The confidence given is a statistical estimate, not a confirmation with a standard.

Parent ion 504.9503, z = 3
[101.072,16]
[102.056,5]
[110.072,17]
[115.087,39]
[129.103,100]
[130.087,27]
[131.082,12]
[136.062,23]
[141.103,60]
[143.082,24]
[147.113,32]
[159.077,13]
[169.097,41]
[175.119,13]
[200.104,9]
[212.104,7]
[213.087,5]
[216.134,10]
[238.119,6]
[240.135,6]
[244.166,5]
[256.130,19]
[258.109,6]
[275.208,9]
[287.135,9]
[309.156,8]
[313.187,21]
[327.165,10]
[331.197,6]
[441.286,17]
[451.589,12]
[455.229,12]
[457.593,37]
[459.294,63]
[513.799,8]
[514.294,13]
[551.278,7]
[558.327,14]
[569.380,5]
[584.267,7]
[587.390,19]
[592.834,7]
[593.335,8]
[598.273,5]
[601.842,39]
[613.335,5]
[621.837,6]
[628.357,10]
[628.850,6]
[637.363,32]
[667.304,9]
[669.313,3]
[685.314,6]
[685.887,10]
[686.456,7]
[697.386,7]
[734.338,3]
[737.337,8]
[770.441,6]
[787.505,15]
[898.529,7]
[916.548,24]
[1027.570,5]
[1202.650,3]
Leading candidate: AAPASAQETVKPSKK, high, 99%
Modifications: none | Molecular formula: C65H113N19O22 | Matched intensity: 83% | Cleavages seen: 11 of 14 | Taxon: Neurospora crassa | Measured neutral mass: 1511.829 Da | Stretches of unproven order: A6-Q7, P12-S13
Annotation: 129.103 y1-H2O, 459.294 y4, 141.103 AP-CO internal, 169.097 AP internal, 601.842 y11 2+, 115.087 a2, 457.593 y13 3+, 637.363 y12 2+, 147.113 y1, 130.087 y1-NH3, 143.082 b2, 916.548 y8, 313.187 KPS internal, 587.390 y5, 256.130 PAS internal, 441.286 y4-H2O, 101.072 imm(Q), 787.505 y7, 558.327 y10 2+, 514.294 y9-NH3 2+, 159.077 AS internal, 131.082 AS-CO internal, 455.229 PASAQ internal, 685.887 y13 2+, 327.165 APAS internal, 628.357 y12-H2O 2+, 216.134 SK internal, 275.208 y2, 200.104 AQ internal, 287.135 SAQ internal, 513.799 y9-H2O 2+, 593.335 y11-H2O 2+ isotope, 686.456 y6, 584.267 PASAQE internal, 592.834 y11-H2O 2+, 898.529 y8-H2O, 628.850 y12-NH3 2+, 240.135 b3, 258.109 QE internal, 238.119 PAS-H2O internal, 102.056 imm(E), 569.380 y5-H2O

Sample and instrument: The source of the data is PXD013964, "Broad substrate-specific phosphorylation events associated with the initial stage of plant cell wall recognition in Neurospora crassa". The sample is from Neurospora crassa. Experimental condition: strain: FGSC 2489; genotype: wild type; medium: Vogel's salts, pre-grown on 2% sucrose; treatment: cellobiose; dose: 0.5%; time: 2 minute. Peptides were generated by digestion with trypsin. The mass spectrometer used for acquisition was Q Exactive.